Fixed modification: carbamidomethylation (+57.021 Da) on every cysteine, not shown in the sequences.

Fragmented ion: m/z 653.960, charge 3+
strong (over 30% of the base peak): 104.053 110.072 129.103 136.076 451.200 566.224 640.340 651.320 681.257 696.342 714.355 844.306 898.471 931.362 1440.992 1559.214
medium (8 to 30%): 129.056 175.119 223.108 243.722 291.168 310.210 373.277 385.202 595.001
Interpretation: ISHGFTAIAMSYDN(deam)CSGK
Match probability: 0.90
Matched intensity: 67% | Bonds covered: 8 of 17 | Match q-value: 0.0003 | Protein: S-adenosyl-l-methionine hydroxide adenosyltransferase C-terminal domain-containing protein (HMPREF9195_00383, A0AA87TH62) | Measured neutral mass: 1958.858 Da
Annotated peaks:
ion	m/z
imm M	104.053
imm H	110.072
y1-H2O	129.103
imm Y	136.076
y3	291.168
y4	451.200
y5	566.224
y6	681.257
b7-H2O	696.342
b7	714.355
y7	844.306
b9	898.471
y8	931.362

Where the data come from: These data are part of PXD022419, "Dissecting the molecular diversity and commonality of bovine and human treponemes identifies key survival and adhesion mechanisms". Enzyme: trypsin. Data were collected on Q Exactive.